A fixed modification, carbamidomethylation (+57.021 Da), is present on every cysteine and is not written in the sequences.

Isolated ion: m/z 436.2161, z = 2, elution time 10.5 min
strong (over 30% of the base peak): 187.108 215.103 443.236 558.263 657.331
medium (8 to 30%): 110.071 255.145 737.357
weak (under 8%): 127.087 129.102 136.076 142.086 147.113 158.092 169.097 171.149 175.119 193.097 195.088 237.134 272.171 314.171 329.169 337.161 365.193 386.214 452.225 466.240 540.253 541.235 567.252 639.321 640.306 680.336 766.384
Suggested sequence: DVVDGNPR (0.99)
PTMs: none
Intensity explained: 81%
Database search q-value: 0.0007
Precursor neutral mass: 870.418 Da
Residues the ladder does not order: D1-V2
Matched peaks: 187.108 [a2] | 657.331 [y6] | 558.263 [y5] | 443.236 [y4] | 215.103 [b2] | 255.145 [y2-NH3] | 272.171 [y2] | 175.119 [y1] | 329.169 [y6++] | 158.092 [y1-NH3] | 541.235 [y5-NH3] | 540.253 [y5-H2O] | 640.306 [y6-NH3] | 386.214 [y3] | 639.321 [y6-H2O] | 314.171 [b3]

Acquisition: The protease here was trypsin. Mass spectrometer Orbitrap Exploris 480, fragmentation HCD.